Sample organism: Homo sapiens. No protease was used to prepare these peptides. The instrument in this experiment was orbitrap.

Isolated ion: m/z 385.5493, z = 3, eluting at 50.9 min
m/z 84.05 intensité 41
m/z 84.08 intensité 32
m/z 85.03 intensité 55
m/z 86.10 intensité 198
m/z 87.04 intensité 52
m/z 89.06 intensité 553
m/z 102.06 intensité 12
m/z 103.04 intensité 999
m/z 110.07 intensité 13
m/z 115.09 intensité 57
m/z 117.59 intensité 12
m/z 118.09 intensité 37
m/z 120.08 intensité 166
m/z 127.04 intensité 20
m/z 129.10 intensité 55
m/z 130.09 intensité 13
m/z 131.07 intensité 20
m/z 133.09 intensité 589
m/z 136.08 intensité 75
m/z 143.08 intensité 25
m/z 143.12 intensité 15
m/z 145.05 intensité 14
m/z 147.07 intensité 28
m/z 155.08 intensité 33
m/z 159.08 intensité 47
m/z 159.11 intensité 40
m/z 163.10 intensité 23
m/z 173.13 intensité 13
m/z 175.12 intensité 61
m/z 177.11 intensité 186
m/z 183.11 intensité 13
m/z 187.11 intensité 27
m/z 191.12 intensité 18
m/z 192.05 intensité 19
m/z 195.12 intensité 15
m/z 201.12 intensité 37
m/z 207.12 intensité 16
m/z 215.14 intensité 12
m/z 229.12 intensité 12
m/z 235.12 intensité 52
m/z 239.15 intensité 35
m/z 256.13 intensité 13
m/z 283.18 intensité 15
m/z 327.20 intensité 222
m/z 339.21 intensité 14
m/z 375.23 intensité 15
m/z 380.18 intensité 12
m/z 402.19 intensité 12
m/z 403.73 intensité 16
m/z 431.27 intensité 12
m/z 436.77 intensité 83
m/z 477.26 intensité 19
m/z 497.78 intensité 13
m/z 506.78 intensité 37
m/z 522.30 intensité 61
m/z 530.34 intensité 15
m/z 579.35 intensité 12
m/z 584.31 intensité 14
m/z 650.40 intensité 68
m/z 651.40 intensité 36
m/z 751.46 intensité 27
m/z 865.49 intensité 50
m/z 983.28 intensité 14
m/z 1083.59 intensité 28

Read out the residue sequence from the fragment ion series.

The neutral mass is 1153.626 Da for the 3+ precursor at m/z 385.5493.

y series, C-terminal end first, starting from the mass of water plus a proton (19.018):
y1 175.12: +156.10 = R
y3 375.23: +200.11 = tentatively L/I + S, or T + V, order unknown
y4 522.30: +147.07 = F
y5 650.40: +128.10 = K
y6 751.46: +101.06 = T
y7 865.49: +114.03 = N
y9 1083.59: +218.10 = tentatively A + F, order unknown
Gap from the last y ion to MH+: 71.04 = A

What the steps support is A[218.10]NTKF[200.11]R; they leave the rest open.

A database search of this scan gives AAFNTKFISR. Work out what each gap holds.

- AF: calculated 218.106, observed 218.10
- IS: calculated 200.116, observed 200.11
Peptide mass: 1153.624 Da (calculated).

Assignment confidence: high
Annotated peaks: 86.10 (immonium L/I), 120.08 (immonium F), 650.40 (y_5), 522.30 (y_4), 175.12 (y_1), 115.09 (a_2), 865.49 (y_7), 506.78 (y_8 2+), 84.08 (immonium K-NH3), 1083.59 (y_9), 751.46 (y_6), 143.08 (b_2), 375.23 (y_3), 497.78 (y_8-H2O 2+)